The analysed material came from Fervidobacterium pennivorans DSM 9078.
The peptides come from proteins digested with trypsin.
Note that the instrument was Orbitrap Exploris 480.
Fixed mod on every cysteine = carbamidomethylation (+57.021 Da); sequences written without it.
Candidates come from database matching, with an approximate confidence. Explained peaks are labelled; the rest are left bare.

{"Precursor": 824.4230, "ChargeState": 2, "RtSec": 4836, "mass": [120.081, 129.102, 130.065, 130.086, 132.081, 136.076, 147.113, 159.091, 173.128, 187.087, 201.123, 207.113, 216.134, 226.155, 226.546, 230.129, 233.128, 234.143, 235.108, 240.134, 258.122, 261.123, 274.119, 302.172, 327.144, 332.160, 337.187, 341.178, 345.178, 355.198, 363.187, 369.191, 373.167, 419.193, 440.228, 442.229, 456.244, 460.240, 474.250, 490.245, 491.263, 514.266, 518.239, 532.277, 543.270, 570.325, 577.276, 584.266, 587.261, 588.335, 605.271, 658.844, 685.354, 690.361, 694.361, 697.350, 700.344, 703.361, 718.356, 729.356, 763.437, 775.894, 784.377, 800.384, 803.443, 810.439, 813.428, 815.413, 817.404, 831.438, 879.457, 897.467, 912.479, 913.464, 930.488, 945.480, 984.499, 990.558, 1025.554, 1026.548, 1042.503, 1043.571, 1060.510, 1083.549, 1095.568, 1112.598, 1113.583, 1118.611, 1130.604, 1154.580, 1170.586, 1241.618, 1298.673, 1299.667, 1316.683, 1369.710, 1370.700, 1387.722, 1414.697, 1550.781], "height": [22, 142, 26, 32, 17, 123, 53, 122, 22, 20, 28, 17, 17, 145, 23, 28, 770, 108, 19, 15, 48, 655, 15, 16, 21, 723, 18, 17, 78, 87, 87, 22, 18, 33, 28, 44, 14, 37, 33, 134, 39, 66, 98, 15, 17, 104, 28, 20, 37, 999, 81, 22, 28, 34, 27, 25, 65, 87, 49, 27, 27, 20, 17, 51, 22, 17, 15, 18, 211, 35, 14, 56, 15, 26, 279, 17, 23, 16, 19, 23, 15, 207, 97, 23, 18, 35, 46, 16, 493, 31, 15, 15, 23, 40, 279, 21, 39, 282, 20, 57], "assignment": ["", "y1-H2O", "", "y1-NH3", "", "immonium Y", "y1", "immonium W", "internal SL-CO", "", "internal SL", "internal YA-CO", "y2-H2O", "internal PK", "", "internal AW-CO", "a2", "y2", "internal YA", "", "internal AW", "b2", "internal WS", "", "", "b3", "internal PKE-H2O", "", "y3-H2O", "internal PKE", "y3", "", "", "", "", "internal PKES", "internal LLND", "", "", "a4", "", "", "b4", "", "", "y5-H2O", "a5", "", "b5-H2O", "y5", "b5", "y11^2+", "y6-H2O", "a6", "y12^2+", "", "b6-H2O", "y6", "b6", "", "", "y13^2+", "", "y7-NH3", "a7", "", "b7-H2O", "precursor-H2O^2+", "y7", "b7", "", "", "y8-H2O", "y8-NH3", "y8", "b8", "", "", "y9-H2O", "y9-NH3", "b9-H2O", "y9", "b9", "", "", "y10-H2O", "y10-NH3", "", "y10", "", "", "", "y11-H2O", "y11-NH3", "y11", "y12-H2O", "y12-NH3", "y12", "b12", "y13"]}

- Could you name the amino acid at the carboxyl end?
  It is lysine (K).

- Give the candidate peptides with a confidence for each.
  {"PYAWSLLNDPKESK": 0.99}

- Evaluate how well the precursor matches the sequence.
  From the calculated m/z, 824.4225, an error of +0.6 ppm follows.

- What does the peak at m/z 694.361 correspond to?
  m/z 694.361 = y12^2+; the last 12 residues (AWSLLNDPKESK), charge 2+.

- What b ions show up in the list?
  b2, b3, b4, b5, b6, b7, b8, b9 and b12.